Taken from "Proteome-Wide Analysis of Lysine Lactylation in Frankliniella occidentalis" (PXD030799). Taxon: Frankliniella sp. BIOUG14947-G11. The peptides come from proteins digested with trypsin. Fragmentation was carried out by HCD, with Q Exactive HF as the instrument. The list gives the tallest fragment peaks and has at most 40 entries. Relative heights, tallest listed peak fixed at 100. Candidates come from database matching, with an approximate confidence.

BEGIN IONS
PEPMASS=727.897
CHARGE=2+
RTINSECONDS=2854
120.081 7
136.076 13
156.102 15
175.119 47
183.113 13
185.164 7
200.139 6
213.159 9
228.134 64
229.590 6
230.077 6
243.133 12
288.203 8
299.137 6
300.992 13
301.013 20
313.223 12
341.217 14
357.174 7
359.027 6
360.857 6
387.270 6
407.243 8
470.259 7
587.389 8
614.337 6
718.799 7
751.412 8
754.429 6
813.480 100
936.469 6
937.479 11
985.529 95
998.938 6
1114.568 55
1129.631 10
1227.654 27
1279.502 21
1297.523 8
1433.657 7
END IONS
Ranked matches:
1. GAVLEGDPEK[+72.0211]VLR | 45%
2. GAVIEGDPEK[+72.0211]VLR | 45%
The sequence fits with Ile and with Leu.
Peak annotations (first sequence): 175.119 is y1, 185.164 is internal VL-CO, 200.139 is a3, 213.159 is internal VL, 228.134 is b3, 243.133 is internal LE, 288.203 is y2, 313.223 is a4, 341.217 is b4, 387.270 is y3, 407.243 is y6^2+, 470.259 is b5, 587.389 is y4, 614.337 is y10^2+, 813.480 is y6, 985.529 is y8, 1114.568 is y9, 1227.654 is y10